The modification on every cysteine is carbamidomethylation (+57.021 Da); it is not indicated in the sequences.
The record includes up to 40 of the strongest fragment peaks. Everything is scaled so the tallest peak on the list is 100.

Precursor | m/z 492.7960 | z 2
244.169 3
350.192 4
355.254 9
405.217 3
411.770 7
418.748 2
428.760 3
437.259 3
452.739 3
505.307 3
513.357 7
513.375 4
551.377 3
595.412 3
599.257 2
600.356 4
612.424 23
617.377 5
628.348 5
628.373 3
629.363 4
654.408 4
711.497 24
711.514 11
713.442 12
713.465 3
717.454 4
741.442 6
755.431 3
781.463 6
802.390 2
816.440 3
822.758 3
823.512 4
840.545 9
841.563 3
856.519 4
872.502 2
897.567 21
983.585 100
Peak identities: 244.169 -> y(2) +PK | 513.357 -> y(4) +RL | 612.424 -> y(5) +V | 711.497 -> y(6) +V | 840.545 -> y(7) +E | 897.567 -> y(8) +G | 628.348 -> b(6) | 741.442 -> b(7) +L | 595.412 -> y(5)-NH3 | 823.512 -> y(7)-NH3 | 411.770 -> y(7)-H2O^2 | 600.356 -> a(6) | 713.442 -> a(7)
Proposed sequence: SGEVVRLPK
Est. probability: 99%
Mods: none | Calculated mass: 983.5764 Da | Error: +1.1 ppm | Matched intensity: 39% | Bonds covered: 7 of 8 | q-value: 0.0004 | Observed mass: 983.577 Da

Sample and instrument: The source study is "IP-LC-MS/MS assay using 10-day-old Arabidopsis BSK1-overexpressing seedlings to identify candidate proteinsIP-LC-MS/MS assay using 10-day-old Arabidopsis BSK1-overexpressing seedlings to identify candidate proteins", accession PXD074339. Sample organism: Arabidopsis thaliana. Conditions of this sample: material: seedlings; time: 10 days; extract: anti-GFP immunoprecipitation. Peptides were produced with trypsin as the protease. Peptides were fragmented with CID and the spectra were recorded on timsTOF Pro.